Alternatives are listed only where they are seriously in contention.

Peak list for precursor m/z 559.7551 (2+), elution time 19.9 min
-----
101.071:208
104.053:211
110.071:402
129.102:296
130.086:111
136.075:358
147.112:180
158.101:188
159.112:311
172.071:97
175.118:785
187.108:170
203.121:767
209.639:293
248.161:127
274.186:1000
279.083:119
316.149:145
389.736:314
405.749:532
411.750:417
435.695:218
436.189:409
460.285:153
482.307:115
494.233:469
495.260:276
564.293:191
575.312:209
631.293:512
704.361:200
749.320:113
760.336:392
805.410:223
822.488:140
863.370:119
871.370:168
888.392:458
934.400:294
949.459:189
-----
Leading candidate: MVQEHGFDR, very strong, 99%
Modifications: none; Chemical formula: C47H71N15O15S; Calculated mass: 1117.4975 Da; Mass error: -1.6 ppm; Matched intensity: 43%; Backbone bonds with an ion: 5 of 8; Neutral mass: 1117.496 Da
Assigned peaks:
| m/z | ion |
|---|---|
| 175.12 | y1 |
| 203.12 | a2 |
| 631.29 | y5 |
| 494.23 | y4 |
| 888.39 | y7 |
| 436.19 | y7-NH3^2 |
| 110.07 | immonium H |
| 760.34 | y6 |
| 435.70 | y7-H2O^2 |
| 104.05 | immonium M |
| 101.07 | immonium Q |
| 871.37 | y7-NH3 |
| 316.15 | y5^2 |

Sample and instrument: Proteolysis was carried out with trypsin. Mass spectrometer: Q Exactive HF.